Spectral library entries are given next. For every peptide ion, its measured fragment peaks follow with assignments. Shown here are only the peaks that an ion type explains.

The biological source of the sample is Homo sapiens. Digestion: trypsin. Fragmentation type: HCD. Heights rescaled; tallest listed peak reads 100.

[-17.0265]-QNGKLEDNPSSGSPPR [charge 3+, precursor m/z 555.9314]
157.098: 10% = internal PS-CO
167.081: 10% = internal PS-H2O
175.118: 7% = y1
185.092: 8% = internal PS
212.103: 8% = internal NP
272.172: 12% = y2
283.105: 6% = b3
352.197: 10% = y3-NH3
369.222: 28% = y3
383.693: 9% = y8-H2O²⁺
392.700: 10% = y8²⁺
394.166: 41% = b4-NH3
456.258: 12% = y4
507.251: 7% = b5-NH3
513.279: 48% = y5
600.310: 100% = y6
687.341: 33% = y7
768.353: 12% = b7
784.390: 9% = y8
882.392: 32% = b8
Reliability: 99%

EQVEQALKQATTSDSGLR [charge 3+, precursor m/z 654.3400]
158.093: 18% = y1-NH3
175.120: 20% = y1
229.118: 20% = internal VE
240.099: 94% = b2-H2O
258.110: 71% = b2
339.169: 53% = b3-H2O
357.179: 19% = b3
432.259: 75% = y4
468.211: 19% = b4-H2O
547.287: 32% = y5
582.308: 27% = y11²⁺
634.322: 69% = y6
667.306: 55% = b6-H2O
729.395: 21% = y14-H2O²⁺
729.891: 28% = y14-NH3²⁺
735.370: 100% = y7
738.398: 23% = y14²⁺
780.388: 17% = b7-H2O
793.912: 35% = y15-H2O²⁺
794.412: 39% = y15-NH3²⁺
802.921: 40% = y15²⁺
803.423: 49% = y15²⁺ 13C
836.413: 92% = y8
843.948: 19% = y16-NH3²⁺
852.454: 76% = y16²⁺
907.448: 64% = y9
1035.520: 40% = y10
1163.606: 16% = y11
Reliability: 99%